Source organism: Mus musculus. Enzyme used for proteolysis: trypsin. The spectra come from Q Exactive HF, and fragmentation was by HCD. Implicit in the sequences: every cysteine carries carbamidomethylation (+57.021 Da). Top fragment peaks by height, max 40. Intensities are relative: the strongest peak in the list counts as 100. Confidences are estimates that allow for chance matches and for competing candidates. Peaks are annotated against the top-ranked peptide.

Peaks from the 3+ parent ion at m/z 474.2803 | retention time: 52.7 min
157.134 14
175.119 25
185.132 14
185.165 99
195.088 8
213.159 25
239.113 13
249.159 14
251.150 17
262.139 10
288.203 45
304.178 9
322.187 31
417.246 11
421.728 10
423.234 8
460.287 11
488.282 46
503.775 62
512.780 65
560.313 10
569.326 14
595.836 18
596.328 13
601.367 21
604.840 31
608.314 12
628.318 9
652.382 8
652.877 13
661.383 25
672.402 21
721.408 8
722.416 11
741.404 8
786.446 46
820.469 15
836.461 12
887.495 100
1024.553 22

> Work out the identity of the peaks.
| m/z | ion |
|---|---|
| 175.12 | y1+ |
| 288.20 | y2+ |
| 417.25 | y3+ |
| 488.28 | y4+ |
| 601.37 | y5+ |
| 672.40 | y6+ |
| 786.45 | y7+ |
| 887.50 | y8+ |
| 1024.55 | y9+ |
| 512.78 | y9++ |
| 569.33 | y10++ |
| 604.84 | y11++ |
| 661.38 | y12++ |
| 213.16 | b2+ |
| 820.47 | b8+ |
| 503.78 | y9-H2O++ |
| 560.31 | y10-H2O++ |
| 595.84 | y11-H2O++ |
| 596.33 | y11-NH3++ |
| 652.38 | y12-H2O++ |
| 185.17 | a2+ |
| 239.11 | internal-HT |
| 251.15 | internal-LH |
| 322.19 | internal-ALH |
| 423.23 | internal-ALHT |

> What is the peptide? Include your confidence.
- VLALHTNALAELR (near certain)

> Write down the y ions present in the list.
y1, y2, y3, y4, y5, y6, y7, y8, y9, y10, y11 and y12.

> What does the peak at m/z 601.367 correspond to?
At m/z 601.367 the ion is y5+, which denotes the last 5 residues (LAELR), charge 1+.

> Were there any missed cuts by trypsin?
There are none.